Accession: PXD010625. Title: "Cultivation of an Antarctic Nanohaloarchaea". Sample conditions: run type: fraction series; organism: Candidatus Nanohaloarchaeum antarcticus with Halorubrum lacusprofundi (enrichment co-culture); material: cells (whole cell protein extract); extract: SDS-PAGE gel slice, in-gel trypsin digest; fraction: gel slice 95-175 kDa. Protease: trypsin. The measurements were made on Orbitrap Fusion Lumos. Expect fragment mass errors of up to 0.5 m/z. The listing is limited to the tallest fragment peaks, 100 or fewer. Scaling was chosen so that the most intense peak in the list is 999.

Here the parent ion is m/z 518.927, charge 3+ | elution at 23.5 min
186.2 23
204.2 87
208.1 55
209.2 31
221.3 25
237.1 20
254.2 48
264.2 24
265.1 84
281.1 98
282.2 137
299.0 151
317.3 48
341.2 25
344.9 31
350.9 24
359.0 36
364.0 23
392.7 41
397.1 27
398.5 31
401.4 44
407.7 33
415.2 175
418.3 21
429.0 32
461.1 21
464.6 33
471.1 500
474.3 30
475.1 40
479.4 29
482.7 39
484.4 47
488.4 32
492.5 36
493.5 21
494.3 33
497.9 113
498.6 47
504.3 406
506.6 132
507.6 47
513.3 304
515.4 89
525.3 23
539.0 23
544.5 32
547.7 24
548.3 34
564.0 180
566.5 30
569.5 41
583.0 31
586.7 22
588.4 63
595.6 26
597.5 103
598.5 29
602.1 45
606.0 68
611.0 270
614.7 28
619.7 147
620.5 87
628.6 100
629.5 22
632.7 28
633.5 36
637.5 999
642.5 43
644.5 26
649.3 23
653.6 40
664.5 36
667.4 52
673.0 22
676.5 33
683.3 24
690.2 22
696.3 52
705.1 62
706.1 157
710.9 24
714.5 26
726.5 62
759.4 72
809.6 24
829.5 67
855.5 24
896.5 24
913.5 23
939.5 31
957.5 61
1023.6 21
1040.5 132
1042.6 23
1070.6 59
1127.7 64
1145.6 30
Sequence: SH[Carbamidomethyl]FDREPNPTLGK, probability 45%; alternatively [Carbamidomethyl]-SHFDREPNPTLGK, probability 40%
The doubt is over which residue is modified.
Measured neutral mass: 1553.759 Da
Explained peaks (top candidate):
186.2  y2-H2O
204.2  y2
264.2  b2-H2O
265.1  b2-NH3
282.2  b2
317.3  y3
415.2  b6²⁺
418.3  y4
506.6  y9²⁺
513.3  precursor-H2O³⁺
515.4  y5
564.0  y10²⁺
611.0  b10-H2O²⁺
619.7  b10²⁺
628.6  y11-H2O²⁺
637.5  y11²⁺
683.3  b5-NH3
726.5  y7
829.5  b6
855.5  y8
1040.5  b8